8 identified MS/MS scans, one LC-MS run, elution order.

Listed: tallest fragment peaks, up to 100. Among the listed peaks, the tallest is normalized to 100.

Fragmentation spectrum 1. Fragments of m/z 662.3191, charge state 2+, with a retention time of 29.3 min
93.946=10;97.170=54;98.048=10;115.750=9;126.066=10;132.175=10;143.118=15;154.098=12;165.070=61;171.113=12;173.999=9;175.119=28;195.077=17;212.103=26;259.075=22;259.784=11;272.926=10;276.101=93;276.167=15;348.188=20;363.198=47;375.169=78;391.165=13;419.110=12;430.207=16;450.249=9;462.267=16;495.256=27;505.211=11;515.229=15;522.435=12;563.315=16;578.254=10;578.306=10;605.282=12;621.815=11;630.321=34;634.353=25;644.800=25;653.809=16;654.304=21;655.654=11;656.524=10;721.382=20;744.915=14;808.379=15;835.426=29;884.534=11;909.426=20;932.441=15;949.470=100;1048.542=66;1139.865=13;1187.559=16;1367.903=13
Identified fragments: y1 (175.119), y2 (276.167), y3 (363.198), y4 (462.267), y5 (563.315), y6 (634.353), y7 (721.382), y8 (835.426), y9 (949.470), y10 (1048.542), b2 (276.101), b3 (375.169), y9-NH3 (932.441), b2-CH4SO (212.103), b2-NH3 (259.075), p-CH4SO 2+ (630.321), p-NH3 2+ (653.809)
Likeliest peptide: M(+15.99)QVNNSATVSTR (prob. 0.99)

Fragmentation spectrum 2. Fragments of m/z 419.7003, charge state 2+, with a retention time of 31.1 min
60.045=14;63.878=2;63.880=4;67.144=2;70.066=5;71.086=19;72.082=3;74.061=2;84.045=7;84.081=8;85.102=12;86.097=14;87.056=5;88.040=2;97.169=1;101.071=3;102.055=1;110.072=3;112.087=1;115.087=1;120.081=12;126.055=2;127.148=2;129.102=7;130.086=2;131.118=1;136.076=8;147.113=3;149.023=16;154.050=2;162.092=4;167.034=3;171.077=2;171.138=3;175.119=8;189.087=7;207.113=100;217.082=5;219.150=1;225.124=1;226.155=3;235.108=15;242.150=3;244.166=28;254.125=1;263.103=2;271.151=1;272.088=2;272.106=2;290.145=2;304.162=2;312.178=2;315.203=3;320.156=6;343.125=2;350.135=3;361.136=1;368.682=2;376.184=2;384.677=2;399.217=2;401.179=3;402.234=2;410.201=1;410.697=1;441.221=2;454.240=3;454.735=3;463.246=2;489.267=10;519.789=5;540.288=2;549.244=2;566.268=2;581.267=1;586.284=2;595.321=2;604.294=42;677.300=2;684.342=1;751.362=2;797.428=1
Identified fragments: y1 (147.113), y2 (244.166), y3 (315.203), y4 (402.234), y5 (489.267), y6 (604.294), y7 (751.362), y7 2+ (376.184), b2 (235.108), b3 (350.135), y1-H2O (129.102), y1-NH3 (130.086), y2-H2O (226.155), y6-H2O (586.284), a1 (60.045), a2 (207.113), p-H2O 2+ (410.697), internal FD (263.103), internal DSSA (361.136), imm(P) (70.066), imm(K-NH3) (84.081), imm(D) (88.040), imm(F) (120.081)
Likeliest peptide: SFDSSAPK (prob. 0.99)

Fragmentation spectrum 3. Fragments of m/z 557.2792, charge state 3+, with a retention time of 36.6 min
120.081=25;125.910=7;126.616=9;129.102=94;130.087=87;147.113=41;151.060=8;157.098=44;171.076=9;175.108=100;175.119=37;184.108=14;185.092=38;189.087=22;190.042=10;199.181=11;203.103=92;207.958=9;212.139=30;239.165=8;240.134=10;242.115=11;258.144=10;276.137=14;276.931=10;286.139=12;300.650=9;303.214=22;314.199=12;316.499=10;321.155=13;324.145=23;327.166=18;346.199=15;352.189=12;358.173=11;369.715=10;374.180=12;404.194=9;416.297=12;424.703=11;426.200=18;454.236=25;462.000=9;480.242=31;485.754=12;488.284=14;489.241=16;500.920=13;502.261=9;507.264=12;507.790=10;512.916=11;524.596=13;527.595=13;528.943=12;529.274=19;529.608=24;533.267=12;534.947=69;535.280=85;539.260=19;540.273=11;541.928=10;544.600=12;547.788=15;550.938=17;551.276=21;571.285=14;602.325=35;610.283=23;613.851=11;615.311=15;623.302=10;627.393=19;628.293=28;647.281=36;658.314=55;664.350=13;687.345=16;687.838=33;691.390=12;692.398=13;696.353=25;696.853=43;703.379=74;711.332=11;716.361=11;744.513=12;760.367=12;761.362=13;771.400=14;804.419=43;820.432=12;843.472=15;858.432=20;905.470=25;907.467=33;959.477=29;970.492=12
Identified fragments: y1 (147.113), y4 (488.284), y5 (602.325), y6 (703.379), y6 2+ (352.189), y7 (804.419), y8 (905.470), b2 (203.103), y1-H2O (129.102), y1-NH3 (130.087), b2-H2O (185.092), b3-H2O (286.139), a2 (175.108), p-H2O 3+ (551.276)
Likeliest peptide: TTTTSTATTTTNNNIK (prob. 0.90)
Another precursor seems to contribute: M(+15.99)KQNELSEM(+15.99)QIRK (3+), giving b2 (276.137), y2 (303.214), b3 (404.194), y3 (416.297), b5 (647.281), y5 (691.390), b6 (760.367), y6 (820.432), y7 (907.467)

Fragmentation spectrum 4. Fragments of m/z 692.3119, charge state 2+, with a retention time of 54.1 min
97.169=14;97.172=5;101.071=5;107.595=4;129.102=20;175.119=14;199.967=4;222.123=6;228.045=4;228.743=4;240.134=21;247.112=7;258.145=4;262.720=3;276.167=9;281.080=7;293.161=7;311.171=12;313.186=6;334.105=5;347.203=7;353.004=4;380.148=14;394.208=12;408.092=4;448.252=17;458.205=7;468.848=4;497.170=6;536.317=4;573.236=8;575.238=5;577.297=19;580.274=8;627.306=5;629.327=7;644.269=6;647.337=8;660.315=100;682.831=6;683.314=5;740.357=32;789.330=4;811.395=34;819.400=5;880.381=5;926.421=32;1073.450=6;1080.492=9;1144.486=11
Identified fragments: y1 (175.119), y2 (276.167), y3 (347.203), y4 (448.252), y5 (577.297), y6 (740.357), y7 (811.395), y8 (926.421), y9 (1073.450), y10 (1144.486), b2 (240.134), b3 (311.171), b4 (458.205), b5 (573.236), b6 (644.269), y10-CH4SO (1080.492), b2-H2O (222.123), b3-H2O (293.161), b4-CH4SO (394.208), b6-CH4SO (580.274), b7-H2O (789.330), p-CH4SO 2+ (660.315), p-H2O 2+ (683.314), internal AM(+15.99)D (334.105), internal M(+15.99)DAY (497.170), imm(Q) (101.071)
Likeliest peptide: (-17.03)-QKAM(+15.99)DAYETATR (prob. 0.99)

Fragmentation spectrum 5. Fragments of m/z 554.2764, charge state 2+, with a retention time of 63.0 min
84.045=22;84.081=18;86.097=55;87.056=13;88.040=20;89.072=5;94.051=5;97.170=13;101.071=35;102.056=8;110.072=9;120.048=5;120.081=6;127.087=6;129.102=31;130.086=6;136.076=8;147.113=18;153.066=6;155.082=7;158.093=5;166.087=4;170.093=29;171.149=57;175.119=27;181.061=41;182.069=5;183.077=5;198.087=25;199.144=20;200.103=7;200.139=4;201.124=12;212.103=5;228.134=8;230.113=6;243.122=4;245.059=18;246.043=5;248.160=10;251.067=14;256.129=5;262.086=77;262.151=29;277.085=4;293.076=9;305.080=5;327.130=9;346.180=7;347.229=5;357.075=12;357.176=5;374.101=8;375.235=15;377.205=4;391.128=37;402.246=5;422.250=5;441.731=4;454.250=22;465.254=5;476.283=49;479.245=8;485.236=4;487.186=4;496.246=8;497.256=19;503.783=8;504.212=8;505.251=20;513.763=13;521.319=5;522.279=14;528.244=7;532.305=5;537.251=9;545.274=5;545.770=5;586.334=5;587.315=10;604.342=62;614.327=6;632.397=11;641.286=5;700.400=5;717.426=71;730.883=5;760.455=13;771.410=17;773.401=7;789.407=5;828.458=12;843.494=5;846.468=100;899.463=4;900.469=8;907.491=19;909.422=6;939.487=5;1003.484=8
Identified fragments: y1 (175.119), y2 (262.151), y3 (375.235), y4 (476.283), y5 (604.342), y6 (717.426), y7 (846.468), y8 2+ (497.256), b2 (262.086), b3 (391.128), b4 (504.212), y1-NH3 (158.093), y5-H2O (586.334), y5-NH3 (587.315), y6-NH3 (700.400), y7-H2O (828.458), y8-CH4SO 2+ (465.254), b2-CH4SO (198.087), b2-NH3 (245.059), b3-CH4SO (327.130), b3-NH3 (374.101), b4-NH3 (487.186), a1 (87.056), p-CH4SO 2+ (522.279), p-H2O 2+ (545.274), internal LS (201.124), internal QT-H2O (212.103), internal QT (230.113), internal M(+15.99)E (277.085), imm(E-H2O) (84.045), imm(L/I) (86.097), imm(Q) (101.071), imm(E) (102.056)
Likeliest peptide: NM(+15.99)ELQTLSR (prob. 0.99)

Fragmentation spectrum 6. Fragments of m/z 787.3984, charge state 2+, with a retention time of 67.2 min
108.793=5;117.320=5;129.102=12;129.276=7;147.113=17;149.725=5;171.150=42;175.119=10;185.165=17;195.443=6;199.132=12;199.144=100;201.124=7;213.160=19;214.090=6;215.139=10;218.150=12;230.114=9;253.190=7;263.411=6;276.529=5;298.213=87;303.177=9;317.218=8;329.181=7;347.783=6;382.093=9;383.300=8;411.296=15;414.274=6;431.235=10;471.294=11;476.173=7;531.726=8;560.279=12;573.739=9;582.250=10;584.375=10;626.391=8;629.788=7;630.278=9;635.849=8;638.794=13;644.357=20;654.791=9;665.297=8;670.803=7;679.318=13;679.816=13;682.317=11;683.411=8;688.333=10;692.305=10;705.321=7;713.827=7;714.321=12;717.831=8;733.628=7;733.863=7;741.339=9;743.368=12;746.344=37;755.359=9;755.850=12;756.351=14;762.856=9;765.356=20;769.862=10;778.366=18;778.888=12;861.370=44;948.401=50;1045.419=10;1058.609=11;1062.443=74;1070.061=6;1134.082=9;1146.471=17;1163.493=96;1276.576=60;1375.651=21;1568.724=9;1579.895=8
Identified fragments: y1 (175.119), y2 (303.177), y3 (431.235), y4 (560.279), y6 (746.344), y7 (861.370), y8 (948.401), y9 (1062.443), y9 2+ (531.726), y10 (1163.493), y10 2+ (582.250), y11 (1276.576), y11 2+ (638.794), y12 (1375.651), y12 2+ (688.333), b2 (199.144), b3 (298.213), b4 (411.296), b6 (626.391), y9-NH3 (1045.419), y10-NH3 (1146.471), y10-NH3 2+ (573.739), y11-H2O 2+ (629.788), y11-NH3 2+ (630.278), y12-H2O 2+ (679.318), y12-NH3 2+ (679.816), a2 (171.150), a4 (383.300), p-NH3 2+ (778.888), internal VL-CO (185.165), internal VL (213.160), internal LT (215.139), internal LTN (329.181)
Likeliest peptide: VVVLTNSDGEEQQR (prob. 0.90)

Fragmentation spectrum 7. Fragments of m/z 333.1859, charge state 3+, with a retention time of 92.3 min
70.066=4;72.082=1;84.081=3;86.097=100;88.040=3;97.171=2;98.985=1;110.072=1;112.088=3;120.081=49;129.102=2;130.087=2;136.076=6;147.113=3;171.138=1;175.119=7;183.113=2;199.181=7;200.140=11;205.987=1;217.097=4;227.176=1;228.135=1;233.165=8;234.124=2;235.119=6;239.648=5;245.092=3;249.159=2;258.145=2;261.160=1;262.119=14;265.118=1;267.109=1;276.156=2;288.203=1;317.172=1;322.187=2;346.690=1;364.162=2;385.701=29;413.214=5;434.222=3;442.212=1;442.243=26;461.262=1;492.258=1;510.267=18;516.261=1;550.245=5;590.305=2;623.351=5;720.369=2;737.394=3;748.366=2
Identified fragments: y1 (147.113), y2 (276.156), y3 (413.214), y4 (510.267), y5 (623.351), y6 (737.394), b2 (261.160), y1-H2O (129.102), y1-NH3 (130.087), y2-H2O (258.145), y4-H2O (492.258), y6-NH3 (720.369), y7-NH3 2+ (434.222), a2 (233.165), internal NL-CO (200.140), internal NL (228.135), internal FN-CO (234.124), internal PH (235.119), internal FN (262.119), internal HE (267.109), internal PHE (364.162), imm(P) (70.066), imm(K-NH3) (84.081), imm(L/I) (86.097), imm(H) (110.072), imm(F) (120.081)
Likeliest peptide: LFNLPHEK (prob. 0.99)

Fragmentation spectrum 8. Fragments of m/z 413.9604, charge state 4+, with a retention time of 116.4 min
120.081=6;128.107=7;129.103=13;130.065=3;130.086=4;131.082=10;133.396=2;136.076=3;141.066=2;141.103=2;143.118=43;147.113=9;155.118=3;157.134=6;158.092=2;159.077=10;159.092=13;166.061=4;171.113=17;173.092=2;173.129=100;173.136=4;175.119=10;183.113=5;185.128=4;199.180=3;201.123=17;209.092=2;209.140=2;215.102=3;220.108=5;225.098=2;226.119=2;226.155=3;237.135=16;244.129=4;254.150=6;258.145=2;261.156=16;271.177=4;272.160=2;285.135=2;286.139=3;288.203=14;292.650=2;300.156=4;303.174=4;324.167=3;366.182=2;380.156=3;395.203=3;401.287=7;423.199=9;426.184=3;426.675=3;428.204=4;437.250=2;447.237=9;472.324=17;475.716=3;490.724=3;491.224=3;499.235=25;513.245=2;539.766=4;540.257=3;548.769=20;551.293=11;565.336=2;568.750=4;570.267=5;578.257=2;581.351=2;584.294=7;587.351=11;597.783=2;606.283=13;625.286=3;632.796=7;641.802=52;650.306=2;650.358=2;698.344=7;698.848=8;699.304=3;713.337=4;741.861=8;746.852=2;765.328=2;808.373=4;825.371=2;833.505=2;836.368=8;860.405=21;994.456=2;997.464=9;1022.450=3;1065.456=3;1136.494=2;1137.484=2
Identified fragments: y1 (147.113), y2 (261.156), y2 2+ (131.082), y3 (447.237), y4 (584.294), y4 2+ (292.650), y5 (713.337), y6 (860.405), y7 (997.464), y7 2+ (499.235), y8 2+ (548.769), y8 3+ (366.182), y9 2+ (606.283), y10 2+ (641.802), y10 3+ (428.204), y11 2+ (698.344), y12 2+ (741.861), b2 (171.113), b3 (258.145), y1-H2O (129.103), y1-NH3 (130.086), y2-NH3 (244.129), y7-NH3 2+ (490.724), y8-H2O 2+ (539.766), y8-NH3 2+ (540.257), y10-H2O 2+ (632.796), a2 (143.118), internal AS-H2O (141.066), internal IA-CO (157.134), internal AS (159.077), internal SI-CO (173.129), internal SI-H2O (183.113), internal IA (185.128), internal SI (201.123), internal DV (215.102), internal ASI-H2O (254.150), internal ASI (272.160), internal HF (285.135), internal ADV (286.139), internal IAD (300.156), internal ADVH (423.199), internal VHFE (513.245), imm(F) (120.081), imm(W) (159.092), y7-NH3 2+ 13C (491.224), y11 2+ 13C (698.848)
Likeliest peptide: VASIADVHFEHWNK (prob. 0.99)
Another precursor seems to contribute: VHSLNVDAIIR (3+), giving y1 (175.119), b2 (237.135), y2 (288.203), b3 (324.167), y3 (401.287), b4 (437.250), y4 (472.324), b5 (551.293), y5 (587.351), b6 (650.358)

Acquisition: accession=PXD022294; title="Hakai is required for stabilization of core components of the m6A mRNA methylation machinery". Organism: Drosophila melanogaster. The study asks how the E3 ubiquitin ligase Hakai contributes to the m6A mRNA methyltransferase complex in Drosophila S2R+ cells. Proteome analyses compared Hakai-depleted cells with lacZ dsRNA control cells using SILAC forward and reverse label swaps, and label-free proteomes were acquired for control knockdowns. The sample: strain: S2R+; material: cells; genotype: control knockdown (lacZ dsRNA). Proteins were proteolysed with trypsin. Tandem mass spectra were obtained on Q Exactive Plus by means of HCD fragmentation.